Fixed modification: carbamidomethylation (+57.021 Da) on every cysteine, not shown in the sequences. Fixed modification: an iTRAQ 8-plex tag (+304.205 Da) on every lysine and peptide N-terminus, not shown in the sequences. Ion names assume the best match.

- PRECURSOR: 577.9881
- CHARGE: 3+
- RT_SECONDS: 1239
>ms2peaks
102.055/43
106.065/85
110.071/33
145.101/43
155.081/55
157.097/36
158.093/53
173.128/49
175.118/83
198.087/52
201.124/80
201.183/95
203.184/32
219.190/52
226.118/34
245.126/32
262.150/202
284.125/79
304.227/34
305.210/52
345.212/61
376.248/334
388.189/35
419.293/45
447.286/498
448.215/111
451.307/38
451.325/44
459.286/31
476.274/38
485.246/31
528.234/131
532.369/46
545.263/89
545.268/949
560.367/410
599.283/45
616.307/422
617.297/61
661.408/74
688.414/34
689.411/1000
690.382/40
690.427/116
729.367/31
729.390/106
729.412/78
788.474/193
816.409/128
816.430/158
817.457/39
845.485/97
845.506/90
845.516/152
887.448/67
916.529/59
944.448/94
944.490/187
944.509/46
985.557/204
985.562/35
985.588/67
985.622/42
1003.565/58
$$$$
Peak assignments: 175.118 -> y(1) | 262.150 -> y(2) | 448.215 -> y(4) | 545.268 -> y(5) | 616.307 -> y(6) | 729.390 -> y(7) | 816.430 -> y(8) | 887.448 -> y(9) | 944.490 -> y(10) | 376.248 -> b(1) | 447.286 -> b(2) | 560.367 -> b(3) | 689.411 -> b(4) | 788.474 -> b(5) | 845.506 -> b(6) | 916.529 -> b(7) | 1003.565 -> b(8) | 158.093 -> y(1)-NH3 | 245.126 -> y(2)-NH3 | 528.234 -> y(5)-NH3 | 599.283 -> y(6)-NH3 | 985.562 -> b(8)-H2O | 419.293 -> a(2) | 532.369 -> a(3) | 155.081 -> internal PG | 157.097 -> internal VG | 173.128 -> internal SL-CO | 201.124 -> internal SL | 226.118 -> internal APG | 284.125 -> internal PGE | 102.055 -> Imm-E | 305.210 -> whole tag
Call: AALEVGASLAPGESR (0.99)
Chemical formula: C67[13C]7H126N21[15N]O25
Theoretical neutral mass: 1730.9470 Da
Precursor error: -2.6 ppm
Backbone bonds with an ion: 13 of 14

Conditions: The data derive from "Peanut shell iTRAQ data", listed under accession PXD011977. This sample is of Arachis hypogaea origin. Sample conditions: run type: fraction series; material: shell; extract: high-pH reversed-phase peptide fraction; itraq channels: mixed treatment conditions. The proteins had been digested by trypsin. Data were collected on TripleTOF 5600.